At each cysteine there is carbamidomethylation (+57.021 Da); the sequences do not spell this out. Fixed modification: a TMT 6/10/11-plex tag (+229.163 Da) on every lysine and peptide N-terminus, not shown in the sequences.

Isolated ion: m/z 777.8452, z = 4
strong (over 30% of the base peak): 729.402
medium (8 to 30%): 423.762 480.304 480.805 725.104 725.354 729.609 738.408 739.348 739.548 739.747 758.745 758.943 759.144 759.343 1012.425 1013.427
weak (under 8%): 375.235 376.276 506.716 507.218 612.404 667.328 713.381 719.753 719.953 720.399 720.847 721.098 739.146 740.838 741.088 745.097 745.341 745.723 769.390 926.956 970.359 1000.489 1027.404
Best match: YDM(+15.99)NNEFS(+79.97)NDENS(+79.97)ALIPHHVK
How sure: 90%
Lower-ranked matches: nothing close
Molecular formula: C122[13C]8H198N32[15N]2O48P2S
Cleavages seen: 6 of 20
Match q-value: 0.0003
Protein: Cation transporting P-ATPase (PF3D7_0504000, Q8I461)
Order not fixed by the main ion series: Y1-E6, F7-L15, H19-V20
Fragment ions:
y4++: 375.235
y1: 376.276
y5++: 423.762
y6++: 480.304
y6++ isotope: 480.805
y3: 612.404
b6: 1012.425
b6 isotope: 1013.427

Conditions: Sample from Plasmodium falciparum 3D7. Recorded for this sample: strain: 3D7 DiCre PP7-HA:loxP; material: schizonts (saponin-lysed parasite pellet); medium: RPMI 1640 with Albumax II in human erythrocytes; extract: SMOAC phosphopeptide enrichment, basic reversed-phase fractionation; tmt channels: vehicle (DMSO) vs rapamycin-induced PP7 disruption, 5 each; fraction: fraction 4. Proteolysis: trypsin. MS2 spectra: CID, acquired on Orbitrap Eclipse.